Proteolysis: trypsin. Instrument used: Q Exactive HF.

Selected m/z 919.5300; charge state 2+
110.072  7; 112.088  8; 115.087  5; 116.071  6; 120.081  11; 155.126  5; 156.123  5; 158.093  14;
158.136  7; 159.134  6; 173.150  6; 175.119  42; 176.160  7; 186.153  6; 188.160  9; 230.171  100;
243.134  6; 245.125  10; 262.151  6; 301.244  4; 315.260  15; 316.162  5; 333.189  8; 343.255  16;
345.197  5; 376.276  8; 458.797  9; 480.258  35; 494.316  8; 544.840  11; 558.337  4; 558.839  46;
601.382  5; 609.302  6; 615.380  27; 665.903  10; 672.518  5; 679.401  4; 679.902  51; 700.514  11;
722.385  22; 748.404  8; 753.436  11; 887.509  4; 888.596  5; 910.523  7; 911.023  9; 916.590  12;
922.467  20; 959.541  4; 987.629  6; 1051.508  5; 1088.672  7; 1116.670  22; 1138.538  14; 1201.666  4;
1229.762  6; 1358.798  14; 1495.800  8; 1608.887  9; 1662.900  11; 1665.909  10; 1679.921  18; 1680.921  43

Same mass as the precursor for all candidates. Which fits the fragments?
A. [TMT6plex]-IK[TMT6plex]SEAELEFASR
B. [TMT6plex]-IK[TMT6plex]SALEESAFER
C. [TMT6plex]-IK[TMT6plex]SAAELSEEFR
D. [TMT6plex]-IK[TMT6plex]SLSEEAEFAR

A

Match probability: 99%
Labelled peaks: 230.171 intact tag | 679.902 b8++ | 558.839 b6++ | 175.119 y1 | 480.258 y4 | 615.380 b7++ | 1116.670 b6 | 722.385 y6 | 922.467 y8 | 343.255 b1 | 315.260 a1 | 1358.798 b8 | 1138.538 y10 | 158.093 y1-NH3 | 916.590 b4 | 700.514 b2 | 120.081 immonium F | 753.436 b9++ | 245.125 y2-NH3 | 911.023 precursor-NH3++ | 1495.800 y11 | 333.189 y3 | 748.404 y11++ | 112.088 immonium R-NH3 | 1088.672 a6 | 910.523 precursor-H2O++ | 1229.762 b7 | 987.629 b5 | 609.302 y5 | 262.151 y2 | 243.134 int EL | 888.596 a4 | 1051.508 y9 | 672.518 a2 | 316.162 y3-NH3